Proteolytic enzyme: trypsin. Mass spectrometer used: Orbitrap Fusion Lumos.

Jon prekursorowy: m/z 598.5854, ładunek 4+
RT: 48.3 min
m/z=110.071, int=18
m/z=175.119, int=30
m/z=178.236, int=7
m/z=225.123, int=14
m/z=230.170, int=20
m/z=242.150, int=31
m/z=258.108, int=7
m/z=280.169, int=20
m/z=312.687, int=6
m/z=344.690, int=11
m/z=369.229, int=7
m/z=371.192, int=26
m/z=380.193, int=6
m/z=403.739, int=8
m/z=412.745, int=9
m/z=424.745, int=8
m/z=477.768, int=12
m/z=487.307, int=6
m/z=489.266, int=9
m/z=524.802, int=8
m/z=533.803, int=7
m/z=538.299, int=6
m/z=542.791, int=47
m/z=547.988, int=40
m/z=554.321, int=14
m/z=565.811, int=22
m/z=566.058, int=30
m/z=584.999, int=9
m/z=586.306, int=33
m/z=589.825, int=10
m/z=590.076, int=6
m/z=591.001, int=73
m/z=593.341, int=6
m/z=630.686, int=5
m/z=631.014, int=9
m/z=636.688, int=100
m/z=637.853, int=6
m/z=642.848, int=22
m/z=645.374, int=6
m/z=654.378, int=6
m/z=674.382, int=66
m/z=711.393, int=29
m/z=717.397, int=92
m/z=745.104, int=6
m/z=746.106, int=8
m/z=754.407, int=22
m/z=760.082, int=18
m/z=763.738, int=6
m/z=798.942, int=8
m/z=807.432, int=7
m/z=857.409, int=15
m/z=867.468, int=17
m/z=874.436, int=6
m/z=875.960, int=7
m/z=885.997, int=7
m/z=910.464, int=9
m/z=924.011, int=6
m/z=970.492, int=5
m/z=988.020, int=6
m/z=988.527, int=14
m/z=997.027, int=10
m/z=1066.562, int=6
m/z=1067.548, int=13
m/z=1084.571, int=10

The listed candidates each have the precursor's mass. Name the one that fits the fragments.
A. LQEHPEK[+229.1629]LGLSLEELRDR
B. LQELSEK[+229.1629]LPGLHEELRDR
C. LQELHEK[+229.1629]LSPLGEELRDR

(C)

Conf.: 99%
Peak assignments: 110.071 -> H immonium; 175.119 -> y1+; 225.123 -> b2-NH3+; 230.170 -> intact tag; 242.150 -> b2+; 258.108 -> internal-QE; 280.169 -> y4++; 344.690 -> y5++; 371.192 -> b3+; 380.193 -> internal-ELH; 487.307 -> internal-EK[+229.1629]; 538.299 -> y16++++; 542.791 -> y9++; 547.988 -> y12+++; 554.321 -> b7++; 586.306 -> y10++; 591.001 -> y13+++; 636.688 -> y14+++; 642.848 -> y11++; 645.374 -> b9-H2O++; 654.378 -> b9++; 674.382 -> y15+++; 717.397 -> y16+++; 760.082 -> y17+++; 857.409 -> y7-NH3+; 874.436 -> y7+; 885.997 -> y13++; 970.492 -> y8-NH3+; 1066.562 -> y9-H2O+; 1067.548 -> y9-NH3+; 1084.571 -> y9+